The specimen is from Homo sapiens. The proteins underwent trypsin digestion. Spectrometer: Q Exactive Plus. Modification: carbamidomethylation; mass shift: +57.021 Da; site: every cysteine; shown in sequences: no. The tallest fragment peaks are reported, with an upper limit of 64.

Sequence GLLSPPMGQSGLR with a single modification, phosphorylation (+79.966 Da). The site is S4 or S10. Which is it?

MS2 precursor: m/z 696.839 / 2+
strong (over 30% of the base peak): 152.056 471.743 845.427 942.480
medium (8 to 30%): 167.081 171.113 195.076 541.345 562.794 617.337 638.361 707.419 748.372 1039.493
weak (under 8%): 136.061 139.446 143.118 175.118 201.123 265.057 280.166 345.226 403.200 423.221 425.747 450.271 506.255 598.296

Site assignment: S4 (GLLS[+79.9663]PPMGQSGLR). The observation of y9++ at 471.743, y8+ at 845.427 and y9+ at 942.480 is consistent with S4 and inconsistent with S10.

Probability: 99%
Peak identities: y8+ = 845.427 | y9++ = 471.743 | y9+ = 942.480 | y11-H3PO4++ = 562.794 | y6+ = 617.337 | y7+ = 748.372 | b2+ = 171.113 | y1+ = 175.118 | a2+ = 143.118 | y8++ = 423.221 | y10-H3PO4++ = 506.255 | b5-H3PO4+ = 450.271 | y3+ = 345.226 | int. S[+79.9663]P = 265.057